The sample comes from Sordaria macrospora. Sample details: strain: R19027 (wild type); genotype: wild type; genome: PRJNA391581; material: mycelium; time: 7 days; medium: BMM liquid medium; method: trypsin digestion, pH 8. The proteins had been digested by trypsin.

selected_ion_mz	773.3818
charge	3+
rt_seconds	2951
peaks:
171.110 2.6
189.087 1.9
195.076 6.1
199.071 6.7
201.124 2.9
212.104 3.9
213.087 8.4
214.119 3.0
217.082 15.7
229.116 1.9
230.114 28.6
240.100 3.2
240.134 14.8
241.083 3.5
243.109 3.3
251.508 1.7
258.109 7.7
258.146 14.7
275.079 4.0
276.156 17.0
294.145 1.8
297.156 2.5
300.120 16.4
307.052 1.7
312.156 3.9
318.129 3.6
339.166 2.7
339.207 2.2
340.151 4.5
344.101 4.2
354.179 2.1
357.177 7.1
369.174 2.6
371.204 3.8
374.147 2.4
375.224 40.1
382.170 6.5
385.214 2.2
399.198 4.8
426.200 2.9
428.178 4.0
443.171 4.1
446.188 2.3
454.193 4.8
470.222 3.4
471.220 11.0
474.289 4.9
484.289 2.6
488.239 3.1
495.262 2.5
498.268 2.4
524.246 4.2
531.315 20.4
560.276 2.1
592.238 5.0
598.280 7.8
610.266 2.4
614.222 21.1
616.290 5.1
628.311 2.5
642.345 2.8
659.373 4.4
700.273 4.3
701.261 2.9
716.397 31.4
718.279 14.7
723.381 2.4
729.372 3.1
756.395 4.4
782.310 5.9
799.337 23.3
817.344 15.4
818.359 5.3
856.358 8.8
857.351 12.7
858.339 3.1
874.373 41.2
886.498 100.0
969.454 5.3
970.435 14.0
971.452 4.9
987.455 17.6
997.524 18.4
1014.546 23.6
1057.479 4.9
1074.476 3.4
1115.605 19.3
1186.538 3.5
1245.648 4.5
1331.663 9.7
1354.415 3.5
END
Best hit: QEVNC[Carbamidomethyl]SVGLSETQLGGQGVVEK
How sure: firm
Formula: C95H160N28O37S | Theoretical neutral mass: 2317.1220 Da | Precursor mass error: +0.7 ppm | Explained intensity: 78% | Bond coverage: 17 of 21 | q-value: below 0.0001 | From protein: Amine oxidase (SMACR_08598, A0A8S8ZVK4) | Protein's organism: Sordaria macrospora | Observed mass: 2317.124 Da
Peaks accounted for:
189.087  int(SE-CO)
199.071  int(SE-H2O)
201.124  int(LS)
214.119  int(VN)
217.082  int(SE)
229.116  int(EV)
230.114  a2
240.100  b2-H2O
241.083  b2-NH3
243.109  int(GGQ)
258.109  b2
258.146  y2-H2O
275.079  int(NC[Carbamidomethyl])
276.156  y2
300.120  int(SET-H2O)
318.129  int(SET)
339.166  b3-H2O
340.151  b3-NH3
357.177  b3
374.147  int(VNC[Carbamidomethyl])
375.224  y3
446.188  int(SETQ)
454.193  b4-NH3
471.220  b4
474.289  y4
531.315  y5
614.222  b5-NH3
642.345  y6-NH3
659.373  y6
700.273  b6-H2O
701.261  b6-NH3
716.397  y7
718.279  b6
756.395  y8-NH3
799.337  b7-H2O
817.344  b7
856.358  b8-H2O
857.351  b8-NH3
874.373  b8
886.498  y9
969.454  b9-H2O
970.435  b9-NH3
987.455  b9
997.524  y10-NH3
1014.546  y10
1074.476  b10
1115.605  y11